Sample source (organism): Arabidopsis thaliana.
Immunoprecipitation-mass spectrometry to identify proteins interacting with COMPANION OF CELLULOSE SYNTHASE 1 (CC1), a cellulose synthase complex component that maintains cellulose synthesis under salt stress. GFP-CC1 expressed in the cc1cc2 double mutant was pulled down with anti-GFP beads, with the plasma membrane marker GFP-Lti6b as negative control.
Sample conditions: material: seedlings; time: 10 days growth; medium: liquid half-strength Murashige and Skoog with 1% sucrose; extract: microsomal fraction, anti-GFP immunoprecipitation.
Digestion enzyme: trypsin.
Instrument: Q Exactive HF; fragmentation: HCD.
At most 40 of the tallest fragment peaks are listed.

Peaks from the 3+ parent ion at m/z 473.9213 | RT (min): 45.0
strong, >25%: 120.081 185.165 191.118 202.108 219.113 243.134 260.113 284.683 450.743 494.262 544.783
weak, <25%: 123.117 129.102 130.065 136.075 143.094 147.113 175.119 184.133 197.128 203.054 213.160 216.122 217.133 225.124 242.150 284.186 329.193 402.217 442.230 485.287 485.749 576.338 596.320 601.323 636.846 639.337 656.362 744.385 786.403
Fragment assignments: 175.119 y1 +R, 329.193 y3 +PG, 656.362 y7, 402.217 y8²⁺ +F, 450.743 y9²⁺ +P, 494.262 y10²⁺ +S, 544.783 y11²⁺ +T, 601.323 y12²⁺ +L, 636.846 y13²⁺ +A, 219.113 b2 +FA, 639.337 y7-NH3, 786.403 y8-NH3, 442.230 y9-NH3²⁺, 485.749 y10-NH3²⁺, 191.118 a2, 120.081 imm(F)
Candidate: FALTSPFGGGRPGR
Confidence: 99%
Formula: C64H98N20O17 | Monoisotopic mass: 1418.7419 Da | Cleavages seen: 9 of 13 | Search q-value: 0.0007 | From protein: Small ribosomal subunit protein uS4z (RPS9B, Q9LXG1) | Residues: 160-173 | Organism: Arabidopsis thaliana | Measured neutral mass: 1418.742 Da